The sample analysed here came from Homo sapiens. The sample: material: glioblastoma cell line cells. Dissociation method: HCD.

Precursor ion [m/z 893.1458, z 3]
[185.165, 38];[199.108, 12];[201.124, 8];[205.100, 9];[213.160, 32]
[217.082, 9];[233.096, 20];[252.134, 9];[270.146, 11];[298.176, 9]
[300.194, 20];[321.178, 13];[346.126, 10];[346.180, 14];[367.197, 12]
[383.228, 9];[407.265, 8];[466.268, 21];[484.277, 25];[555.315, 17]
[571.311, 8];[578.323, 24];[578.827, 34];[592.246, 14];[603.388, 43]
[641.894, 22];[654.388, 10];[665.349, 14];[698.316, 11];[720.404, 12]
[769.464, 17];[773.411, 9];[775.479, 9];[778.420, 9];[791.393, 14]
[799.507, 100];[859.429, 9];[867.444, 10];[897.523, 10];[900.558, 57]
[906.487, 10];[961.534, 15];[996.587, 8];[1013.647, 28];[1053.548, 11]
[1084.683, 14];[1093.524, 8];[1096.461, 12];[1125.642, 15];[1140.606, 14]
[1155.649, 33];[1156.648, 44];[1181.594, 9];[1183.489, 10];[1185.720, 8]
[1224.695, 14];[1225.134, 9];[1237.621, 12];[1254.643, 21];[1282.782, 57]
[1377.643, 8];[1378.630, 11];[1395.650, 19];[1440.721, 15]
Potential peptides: {"VISPSSGYSSQSNTPTALTPVPVFLK": 0.99}
Molecular formula: C121H193N29O39 | Theoretical neutral mass: 2676.4010 Da | Precursor mass error: +5.4 ppm | Source protein: NHS-like protein 1 (NHSL1, Q5SYE7) | Residues: 849-874 | Taxon: Homo sapiens | Precursor neutral mass: 2676.416 Da | Residues whose order the peaks leave open: V1-I2, P4-S5, G7-Y8, S9-Q11, S12-T14, P20-V21, P22-V23, F24-K26
Identified fragments: [(407.27, "y3"), (603.39, "y5"), (799.51, "y7"), (900.56, "y8"), (1013.65, "y9"), (1084.68, "y10"), (1185.72, "y11"), (1282.78, "y12"), (641.89, "y12^2"), (213.16, "b2"), (300.19, "b3"), (484.28, "b5"), (571.31, "b6"), (791.39, "b8"), (1093.52, "b11"), (1395.65, "b14"), (466.27, "b5-H2O"), (1377.64, "b14-H2O"), (1378.63, "b14-NH3"), (185.17, "a2"), (199.11, "TP internal"), (201.12, "IS internal"), (252.13, "PTA-H2O internal"), (270.15, "PTA internal"), (298.18, "ISP internal"), (383.23, "PTAL internal")]